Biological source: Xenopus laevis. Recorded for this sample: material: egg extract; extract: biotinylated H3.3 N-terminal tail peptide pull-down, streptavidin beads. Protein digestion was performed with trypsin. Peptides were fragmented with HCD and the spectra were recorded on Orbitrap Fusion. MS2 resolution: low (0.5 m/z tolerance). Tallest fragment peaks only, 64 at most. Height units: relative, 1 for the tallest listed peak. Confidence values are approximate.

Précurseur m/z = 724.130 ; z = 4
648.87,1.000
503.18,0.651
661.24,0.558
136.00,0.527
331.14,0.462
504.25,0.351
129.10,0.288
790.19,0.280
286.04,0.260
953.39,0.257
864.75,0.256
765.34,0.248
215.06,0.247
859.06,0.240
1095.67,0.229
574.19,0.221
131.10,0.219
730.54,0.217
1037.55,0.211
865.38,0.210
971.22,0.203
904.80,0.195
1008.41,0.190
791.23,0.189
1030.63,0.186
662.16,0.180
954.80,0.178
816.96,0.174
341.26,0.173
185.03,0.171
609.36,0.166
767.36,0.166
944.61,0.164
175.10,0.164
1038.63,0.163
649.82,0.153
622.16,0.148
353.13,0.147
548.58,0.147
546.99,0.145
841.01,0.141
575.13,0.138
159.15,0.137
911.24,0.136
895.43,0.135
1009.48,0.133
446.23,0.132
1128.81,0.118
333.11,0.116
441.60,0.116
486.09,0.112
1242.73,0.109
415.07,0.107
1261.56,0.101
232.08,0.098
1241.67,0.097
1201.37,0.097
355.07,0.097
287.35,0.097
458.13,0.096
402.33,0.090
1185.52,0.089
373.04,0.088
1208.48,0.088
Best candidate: VDALSTLGFPDKDKVVAALYESAGDVGR [0.98]
Modifications: none; Calculated mass: 2892.4869 Da; Bond coverage: 13 of 27; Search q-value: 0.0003; Observed mass: 2892.491 Da; Order not fixed by the main ion series: V1-D2, L4-S5, T6-V16, A17-L19
Identified fragments: y1 +R = 175.10, y2 +G = 232.08, y3 +V = 331.14, y4 +D = 446.23, y5 +G = 503.18, y6 +A = 574.19, y7 +S = 661.24, y8 +E = 790.19, y9 +Y = 953.39, y12 +AAL = 1208.48, b2 +VD = 215.06, b3 +A = 286.04, b5 +LS = 486.09, b19++ = 971.22, Y immonium = 136.00, y7 13C = 662.16